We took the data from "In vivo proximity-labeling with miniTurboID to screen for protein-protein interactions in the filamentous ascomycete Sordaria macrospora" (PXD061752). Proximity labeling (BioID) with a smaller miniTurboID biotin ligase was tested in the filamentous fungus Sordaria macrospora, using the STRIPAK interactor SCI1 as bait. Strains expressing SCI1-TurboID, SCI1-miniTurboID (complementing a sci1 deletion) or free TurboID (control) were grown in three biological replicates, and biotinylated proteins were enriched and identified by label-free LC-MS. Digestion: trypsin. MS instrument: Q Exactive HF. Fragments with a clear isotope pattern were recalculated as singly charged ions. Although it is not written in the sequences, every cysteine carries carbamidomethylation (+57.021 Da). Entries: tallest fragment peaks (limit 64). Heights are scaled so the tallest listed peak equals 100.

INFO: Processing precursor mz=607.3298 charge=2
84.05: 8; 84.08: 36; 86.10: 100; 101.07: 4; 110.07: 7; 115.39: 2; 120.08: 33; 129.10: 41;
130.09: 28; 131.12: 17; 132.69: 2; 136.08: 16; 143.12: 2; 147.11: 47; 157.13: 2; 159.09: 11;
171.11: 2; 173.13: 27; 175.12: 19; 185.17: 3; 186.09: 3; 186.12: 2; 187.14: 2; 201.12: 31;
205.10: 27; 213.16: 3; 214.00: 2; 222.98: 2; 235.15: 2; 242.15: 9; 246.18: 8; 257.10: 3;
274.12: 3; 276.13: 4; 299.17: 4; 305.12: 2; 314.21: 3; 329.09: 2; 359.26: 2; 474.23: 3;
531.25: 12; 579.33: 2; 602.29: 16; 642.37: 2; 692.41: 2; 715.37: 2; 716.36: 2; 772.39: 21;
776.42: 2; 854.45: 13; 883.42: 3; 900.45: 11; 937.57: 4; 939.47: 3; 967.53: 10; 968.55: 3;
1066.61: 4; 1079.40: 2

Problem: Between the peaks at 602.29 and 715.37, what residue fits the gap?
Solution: Observed difference: 113.08. Matching residue: leucine or isoleucine (L/I). Residue mass: 113.08.

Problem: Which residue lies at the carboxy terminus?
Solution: Arginine (R)

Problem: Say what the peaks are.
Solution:
- 175.12: y1 +R
- 474.23: y4 +PSD
- 531.25: y5 +G
- 602.29: y6 +A
- 715.37: y7 +L
- 772.39: y8 +G
- 900.45: y9 +Q
- 201.12: b2 +SL
- 314.21: b3 +I
- 883.42: y9-NH3
- 173.13: a2
- 242.15: int. GLA
- 299.17: int. IQG
- 84.05: imm Q-NH3
- 86.10: imm L/I
- 101.07: imm Q

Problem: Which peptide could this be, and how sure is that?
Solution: SLIQGLAGPSDR (prob. 0.99)

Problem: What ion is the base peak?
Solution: m/z 86.10: imm L/I, the immonium ion of leucine or isoleucine.

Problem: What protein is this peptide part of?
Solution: Non-repetitive nucleoporin (SMACR_01145, A0A8S8ZP08), residues 762 to 773.

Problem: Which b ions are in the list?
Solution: b2 and b3.

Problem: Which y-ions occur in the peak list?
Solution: y1, y4, y5, y6, y7, y8 and y9.